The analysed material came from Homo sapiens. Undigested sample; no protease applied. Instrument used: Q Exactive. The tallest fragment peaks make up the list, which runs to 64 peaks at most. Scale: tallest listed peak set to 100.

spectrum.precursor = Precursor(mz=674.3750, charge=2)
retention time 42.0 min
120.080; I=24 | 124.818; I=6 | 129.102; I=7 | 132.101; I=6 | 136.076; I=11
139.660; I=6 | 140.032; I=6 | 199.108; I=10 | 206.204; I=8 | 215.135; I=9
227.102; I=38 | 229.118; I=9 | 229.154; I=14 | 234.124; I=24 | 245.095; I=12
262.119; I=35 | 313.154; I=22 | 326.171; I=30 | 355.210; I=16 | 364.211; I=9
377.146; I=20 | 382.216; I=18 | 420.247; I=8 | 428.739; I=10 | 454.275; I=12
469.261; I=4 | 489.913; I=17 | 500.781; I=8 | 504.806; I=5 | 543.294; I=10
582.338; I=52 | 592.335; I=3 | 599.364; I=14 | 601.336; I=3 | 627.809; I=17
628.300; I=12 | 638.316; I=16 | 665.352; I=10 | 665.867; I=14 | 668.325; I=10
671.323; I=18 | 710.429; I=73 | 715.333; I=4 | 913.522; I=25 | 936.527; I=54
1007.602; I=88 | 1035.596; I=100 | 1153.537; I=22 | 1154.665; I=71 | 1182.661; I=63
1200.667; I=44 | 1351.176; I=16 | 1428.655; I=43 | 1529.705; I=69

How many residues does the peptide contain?
It has 11 residues.

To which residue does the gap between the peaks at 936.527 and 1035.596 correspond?
It works out to 99.069, which fits valine (V) (residue mass 99.068).

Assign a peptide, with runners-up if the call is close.
RPSIQKPEVFF, probability 99%

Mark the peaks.
313.154: y2, 638.316: y5, 454.275: b4, 582.338: b5, 710.429: b6, 936.527: b8, 1035.596: b9, 1182.661: b10, 1007.602: a9, 1154.665: a10, 665.867: precursor-NH3^2, 326.171: int PEV, 120.080: imm F

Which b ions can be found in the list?
b4, b5, b6, b8, b9 and b10.

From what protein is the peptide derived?
Aspartate beta-hydroxylase domain-containing protein 2 (ASPHD2, Q6ICH7), residues 159 to 169.